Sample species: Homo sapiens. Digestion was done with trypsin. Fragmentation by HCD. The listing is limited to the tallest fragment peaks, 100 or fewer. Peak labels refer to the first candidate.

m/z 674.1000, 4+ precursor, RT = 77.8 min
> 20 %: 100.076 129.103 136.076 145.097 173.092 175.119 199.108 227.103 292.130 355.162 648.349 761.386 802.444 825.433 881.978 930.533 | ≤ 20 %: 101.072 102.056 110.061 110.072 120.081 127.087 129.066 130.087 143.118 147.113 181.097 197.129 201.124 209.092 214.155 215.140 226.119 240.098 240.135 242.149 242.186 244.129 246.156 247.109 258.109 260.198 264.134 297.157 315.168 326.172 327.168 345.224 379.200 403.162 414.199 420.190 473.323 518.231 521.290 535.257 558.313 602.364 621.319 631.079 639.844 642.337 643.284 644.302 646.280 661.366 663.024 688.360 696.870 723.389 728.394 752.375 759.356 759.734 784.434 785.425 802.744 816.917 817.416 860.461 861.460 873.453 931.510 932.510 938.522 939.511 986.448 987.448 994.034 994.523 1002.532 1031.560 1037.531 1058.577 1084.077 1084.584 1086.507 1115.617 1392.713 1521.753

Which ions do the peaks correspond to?
101.072 → Imm-Q
102.056 → Imm-E
136.076 → Imm-Y
145.097 → a2
173.092 → b2
175.119 → y1
242.149 → a3
246.156 → y2
345.224 → y3
355.162 → internal-PEQ
420.190 → internal-QYQ
473.323 → y4
521.290 → y9-NH3++
558.313 → y10++
602.364 → y5
631.079 → y21++++
639.844 → y11++
642.337 → b11-H2O++
646.280 → internal-PEQYQ
688.360 → y12-NH3++
696.870 → y12++
752.375 → y13-H2O++
761.386 → y13++
784.434 → y7-H2O
785.425 → y7-NH3
802.444 → y7
816.917 → y14-NH3++
817.416 → y14-NH3++ isotope
825.433 → y14++
873.453 → y15-NH3++
881.978 → y15++
930.533 → y8
938.522 → y16++
994.034 → y17-NH3++
1037.531 → b18-H2O++
1084.077 → y18++
1084.584 → y18++ isotope
1115.617 → y10
1392.713 → y12
1521.753 → y13

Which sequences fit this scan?
ATPEQYQILKENYGQKEAEKVAR
Estimated confidence: very high, 99%